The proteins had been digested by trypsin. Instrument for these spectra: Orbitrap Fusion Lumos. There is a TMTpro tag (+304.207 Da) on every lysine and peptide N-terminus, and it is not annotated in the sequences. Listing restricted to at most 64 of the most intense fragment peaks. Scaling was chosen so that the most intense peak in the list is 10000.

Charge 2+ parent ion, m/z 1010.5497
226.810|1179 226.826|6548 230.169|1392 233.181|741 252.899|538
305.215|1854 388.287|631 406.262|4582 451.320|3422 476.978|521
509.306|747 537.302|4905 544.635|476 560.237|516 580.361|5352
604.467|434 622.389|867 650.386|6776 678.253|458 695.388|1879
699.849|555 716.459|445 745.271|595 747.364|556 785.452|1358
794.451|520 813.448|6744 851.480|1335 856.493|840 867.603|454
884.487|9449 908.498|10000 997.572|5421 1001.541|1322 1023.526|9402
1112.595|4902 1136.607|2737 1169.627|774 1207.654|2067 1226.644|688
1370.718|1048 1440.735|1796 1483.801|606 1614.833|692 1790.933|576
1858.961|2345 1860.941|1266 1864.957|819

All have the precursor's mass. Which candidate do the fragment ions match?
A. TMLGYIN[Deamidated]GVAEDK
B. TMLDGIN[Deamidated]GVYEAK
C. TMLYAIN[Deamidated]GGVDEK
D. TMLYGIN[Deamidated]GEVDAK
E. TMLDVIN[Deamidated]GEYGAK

Answer: C (TMLYAIN[Deamidated]GGVDEK).

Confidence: 99%
Peak annotations:
305.215 → tag ion
406.262 → b1
451.320 → y1
509.306 → a2
537.302 → b2
580.361 → y2
622.389 → a3
650.386 → b3
695.388 → y3
785.452 → a4
794.451 → y4
813.448 → b4
851.480 → y5
856.493 → a5
884.487 → b5
908.498 → y6
997.572 → b6
1001.541 → precursor-H2O(2+)
1023.526 → y7
1112.595 → b7
1136.607 → y8
1169.627 → b8
1207.654 → y9
1226.644 → b9
1370.718 → y10
1440.735 → b11
1483.801 → y11
1614.833 → y12